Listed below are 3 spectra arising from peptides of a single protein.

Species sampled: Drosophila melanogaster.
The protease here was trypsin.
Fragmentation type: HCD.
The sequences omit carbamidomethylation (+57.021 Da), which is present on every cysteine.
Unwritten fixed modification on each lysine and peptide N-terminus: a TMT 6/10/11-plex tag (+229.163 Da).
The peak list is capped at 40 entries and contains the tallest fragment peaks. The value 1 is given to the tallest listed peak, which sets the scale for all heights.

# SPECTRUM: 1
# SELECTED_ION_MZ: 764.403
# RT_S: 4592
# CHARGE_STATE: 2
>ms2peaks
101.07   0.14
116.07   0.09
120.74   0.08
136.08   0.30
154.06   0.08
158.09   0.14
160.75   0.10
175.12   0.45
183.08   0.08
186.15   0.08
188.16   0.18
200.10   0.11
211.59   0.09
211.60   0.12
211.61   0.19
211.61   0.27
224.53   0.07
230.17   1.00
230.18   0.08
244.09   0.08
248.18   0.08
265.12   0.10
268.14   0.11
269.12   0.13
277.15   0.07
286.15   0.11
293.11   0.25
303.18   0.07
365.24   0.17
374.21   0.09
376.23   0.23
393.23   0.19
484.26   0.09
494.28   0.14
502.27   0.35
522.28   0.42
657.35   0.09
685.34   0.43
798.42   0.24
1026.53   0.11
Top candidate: YEYLLDQAQR, 0.99
Explained peaks:
imm. Q	101.07
imm. Y	136.08
y_1-NH3	158.09
y_1	175.12
internal-QA	200.10
tag ion	230.17
internal-DQ	244.09
internal-EY-CO	265.12
internal-YL	277.15
y_2-NH3	286.15
internal-EY	293.11
y_2	303.18
a_1	365.24
y_3	374.21
b_1	393.23
y_4-H2O	484.26
a_2	494.28
y_4	502.27
b_2	522.28
a_3	657.35
b_3	685.34
b_4	798.42
b_6	1026.53

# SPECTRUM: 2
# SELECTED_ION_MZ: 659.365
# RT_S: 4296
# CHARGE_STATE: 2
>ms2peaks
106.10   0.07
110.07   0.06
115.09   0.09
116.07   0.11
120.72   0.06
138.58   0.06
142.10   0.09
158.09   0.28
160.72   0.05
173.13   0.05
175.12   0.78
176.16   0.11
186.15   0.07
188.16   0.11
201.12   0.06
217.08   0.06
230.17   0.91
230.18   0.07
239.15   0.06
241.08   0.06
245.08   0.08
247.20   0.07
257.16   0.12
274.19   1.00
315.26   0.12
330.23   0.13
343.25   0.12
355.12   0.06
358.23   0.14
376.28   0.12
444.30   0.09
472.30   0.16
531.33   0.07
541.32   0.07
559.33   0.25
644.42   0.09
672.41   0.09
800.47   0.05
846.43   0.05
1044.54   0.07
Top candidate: LESLQEDVR, 0.99
Explained peaks:
y_1-NH3	158.09
internal-SL-CO	173.13
y_1	175.12
internal-SL	201.12
internal-ES	217.08
tag ion	230.17
internal-ED	245.08
y_2-NH3	257.16
y_2	274.19
a_1	315.26
b_1	343.25
a_2	444.30
b_2	472.30
a_3	531.33
b_3-H2O	541.32
b_3	559.33
a_4	644.42
b_4	672.41
b_5	800.47
y_7	846.43
b_7	1044.54

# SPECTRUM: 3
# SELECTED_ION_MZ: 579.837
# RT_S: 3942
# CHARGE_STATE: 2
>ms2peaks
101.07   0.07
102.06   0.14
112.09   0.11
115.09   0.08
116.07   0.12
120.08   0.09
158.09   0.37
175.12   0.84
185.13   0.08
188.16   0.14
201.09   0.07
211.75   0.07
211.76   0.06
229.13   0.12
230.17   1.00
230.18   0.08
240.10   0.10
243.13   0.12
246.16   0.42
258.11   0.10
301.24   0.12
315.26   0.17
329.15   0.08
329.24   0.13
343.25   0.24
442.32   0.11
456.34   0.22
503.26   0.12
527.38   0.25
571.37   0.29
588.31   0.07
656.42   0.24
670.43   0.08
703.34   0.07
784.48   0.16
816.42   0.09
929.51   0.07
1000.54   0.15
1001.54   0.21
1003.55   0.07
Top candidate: LLAEQEAR, 0.99
Explained peaks:
imm. Q	101.07
imm. E	102.06
imm. R-NH3	112.09
y_1-NH3	158.09
y_1	175.12
internal-LA	185.13
internal-AE	201.09
y_2-NH3	229.13
tag ion	230.17
internal-EQ-H2O	240.10
y_2	246.16
internal-EQ	258.11
a_1	315.26
internal-AEQ	329.15
b_1	343.25
b_2	456.34
y_4	503.26
b_3	527.38
b_4	656.42
y_6	703.34
b_5	784.48
y_7	816.42

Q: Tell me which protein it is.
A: Cell division cycle 5, isoform A (Cdc5, Q9W0R0).

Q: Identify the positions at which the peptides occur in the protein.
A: YEYLLDQAQR (100-109), LLAEQEAR (524-531), LESLQEDVR (760-768).

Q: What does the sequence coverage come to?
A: The coverage comes to 27 of 814 residues, or 3%.